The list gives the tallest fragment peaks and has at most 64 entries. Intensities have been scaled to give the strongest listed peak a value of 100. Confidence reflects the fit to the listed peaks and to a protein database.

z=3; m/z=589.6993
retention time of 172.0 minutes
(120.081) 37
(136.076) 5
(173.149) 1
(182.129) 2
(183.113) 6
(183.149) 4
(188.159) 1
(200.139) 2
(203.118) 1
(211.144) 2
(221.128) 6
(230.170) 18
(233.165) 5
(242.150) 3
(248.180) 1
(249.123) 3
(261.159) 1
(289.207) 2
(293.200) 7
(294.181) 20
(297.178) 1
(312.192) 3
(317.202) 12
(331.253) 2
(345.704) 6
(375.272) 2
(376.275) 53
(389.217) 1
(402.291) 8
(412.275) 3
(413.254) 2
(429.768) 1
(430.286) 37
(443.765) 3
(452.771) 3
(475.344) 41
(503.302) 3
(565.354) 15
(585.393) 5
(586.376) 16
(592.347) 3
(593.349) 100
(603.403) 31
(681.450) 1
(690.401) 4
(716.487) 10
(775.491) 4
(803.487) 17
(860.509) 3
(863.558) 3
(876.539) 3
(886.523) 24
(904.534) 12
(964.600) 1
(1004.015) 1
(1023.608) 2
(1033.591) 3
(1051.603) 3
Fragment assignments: [(376.275, "y1"), (475.344, "y2"), (603.403, "y3"), (716.487, "y4"), (863.558, "y5"), (964.600, "y6"), (317.202, "b1"), (430.286, "b2"), (593.349, "b3"), (690.401, "b4"), (803.487, "b5"), (904.534, "b6"), (1051.603, "b7"), (585.393, "y3-H2O"), (586.376, "y3-NH3"), (412.275, "b2-H2O"), (886.523, "b6-H2O"), (1033.591, "b7-H2O"), (289.207, "a1"), (402.291, "a2"), (565.354, "a3"), (775.491, "a5"), (876.539, "a6"), (1023.608, "a7"), (183.149, "int(PL-CO)"), (211.144, "int(PL)"), (221.128, "int(TF-CO)"), (233.165, "int(FI-CO)"), (242.150, "int(IQ)"), (249.123, "int(TF)"), (261.159, "int(FI)"), (294.181, "int(PLT-H2O)"), (312.192, "int(PLT)"), (389.217, "int(FIQ)"), (120.081, "imm(F)"), (136.076, "imm(Y)"), (230.170, "intact tag")]
Candidate sequences:
  (tmt)-SLYPLTFIQVK(tmt) 0.99
Modifications: a TMT 6/10/11-plex tag on the N-terminus and a TMT 6/10/11-plex tag on K11 | Molecular formula: C80[13C]8H141N15[15N]2O20 | Bond coverage: 10 of 10 | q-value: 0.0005 | From protein: Beta-galactosidase (GLB1, P16278) | Residues: 400-410 | Organism: Homo sapiens | Measured neutral mass: 1766.076 Da

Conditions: organism=Homo sapiens. Sample details: material: lung tissue; clinical group: never-smoker lung adenocarcinoma without EGFR or ALK alteration; extract: tryptic peptides, high-pH reversed-phase fraction, global proteome; fraction: 7. Digestion was done with trypsin. The mass spectrometer used was Q Exactive, with HCD as the fragmentation method.